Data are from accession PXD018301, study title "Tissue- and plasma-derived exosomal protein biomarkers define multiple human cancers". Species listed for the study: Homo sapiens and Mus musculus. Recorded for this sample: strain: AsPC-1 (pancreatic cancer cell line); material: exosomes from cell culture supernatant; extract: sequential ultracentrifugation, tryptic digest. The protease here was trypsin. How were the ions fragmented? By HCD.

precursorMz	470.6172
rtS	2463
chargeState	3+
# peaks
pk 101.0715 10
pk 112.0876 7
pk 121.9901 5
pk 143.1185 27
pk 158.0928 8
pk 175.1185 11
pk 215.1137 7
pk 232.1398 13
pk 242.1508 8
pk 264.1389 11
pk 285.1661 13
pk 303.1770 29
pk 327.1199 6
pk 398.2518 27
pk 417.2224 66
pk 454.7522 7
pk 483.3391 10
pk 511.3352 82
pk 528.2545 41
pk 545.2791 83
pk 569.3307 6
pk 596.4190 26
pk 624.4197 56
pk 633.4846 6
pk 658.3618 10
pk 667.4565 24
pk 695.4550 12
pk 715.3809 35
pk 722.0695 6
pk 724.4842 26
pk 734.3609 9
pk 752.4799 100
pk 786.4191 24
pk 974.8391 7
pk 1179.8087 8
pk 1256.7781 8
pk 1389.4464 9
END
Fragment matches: 101.07 is imm(Q), 112.09 is imm(R-NH3), 158.09 is y1-NH3, 175.12 is y1, 215.11 is y2-NH3, 232.14 is y2, 242.15 is internal-QL, 285.17 is b2, 303.18 is y3, 398.25 is b3, 417.22 is y4, 483.34 is a4, 511.34 is b4, 528.25 is y5-NH3, 545.28 is y5, 596.42 is a5, 624.42 is b5, 658.36 is y6, 667.46 is a6, 695.46 is b6, 715.38 is y7, 724.48 is a7, 752.48 is b7, 786.42 is y8
Likeliest peptide: RQLLLAGLQNAGR
Confidence: 0.99
PTMs: none; Formula: C60H108N22O17; Matched intensity: 86%; Observed mass: 1408.830 Da; Peptide ends: one end was not made by the enzyme; Order not shown by the fragments: R1-Q2